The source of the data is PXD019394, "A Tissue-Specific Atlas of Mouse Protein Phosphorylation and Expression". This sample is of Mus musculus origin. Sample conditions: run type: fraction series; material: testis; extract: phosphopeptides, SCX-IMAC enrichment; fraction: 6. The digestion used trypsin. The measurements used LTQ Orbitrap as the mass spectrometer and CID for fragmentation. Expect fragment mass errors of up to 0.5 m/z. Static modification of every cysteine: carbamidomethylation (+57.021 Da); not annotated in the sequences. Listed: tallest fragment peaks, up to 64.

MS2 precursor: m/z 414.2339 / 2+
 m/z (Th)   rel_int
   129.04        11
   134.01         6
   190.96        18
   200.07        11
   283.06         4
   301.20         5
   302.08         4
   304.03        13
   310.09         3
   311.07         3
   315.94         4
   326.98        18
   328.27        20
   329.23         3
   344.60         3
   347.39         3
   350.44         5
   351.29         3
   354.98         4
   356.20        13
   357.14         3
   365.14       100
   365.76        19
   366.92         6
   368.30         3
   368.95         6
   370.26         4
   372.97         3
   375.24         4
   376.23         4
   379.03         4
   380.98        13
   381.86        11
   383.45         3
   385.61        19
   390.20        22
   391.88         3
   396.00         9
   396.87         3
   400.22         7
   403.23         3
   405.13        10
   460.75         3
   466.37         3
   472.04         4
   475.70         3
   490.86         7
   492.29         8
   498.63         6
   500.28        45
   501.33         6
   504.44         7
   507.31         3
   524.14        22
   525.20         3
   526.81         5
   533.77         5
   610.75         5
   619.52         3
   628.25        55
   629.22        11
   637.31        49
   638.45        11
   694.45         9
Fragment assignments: 134.01 is y1; 190.96 is y2; 304.03 is y3; 403.23 is y4; 500.28 is y5; 628.25 is y6; 200.07 is b2; 328.27 is b3; 524.14 is b5; 637.31 is b6; 694.45 is b7; 310.09 is b3-H2O; 507.31 is b5-NH3; 405.13 is p-H2O^2; 501.33 is y5+i; 525.20 is b5+i; 629.22 is y6+i; 638.45 is b6+i
Best match: AKQPVIGD
Conf.: 99%
Could also be: -
Mods: none
Calculated monoisotopic mass: 826.4549 Da
Error: -2.0 ppm
Intensity explained: 43%
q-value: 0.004
Protein match: Transcriptional regulator ATRX (Atrx, Q61687)
Organism: Mus musculus
Order taken from the database: A1-K2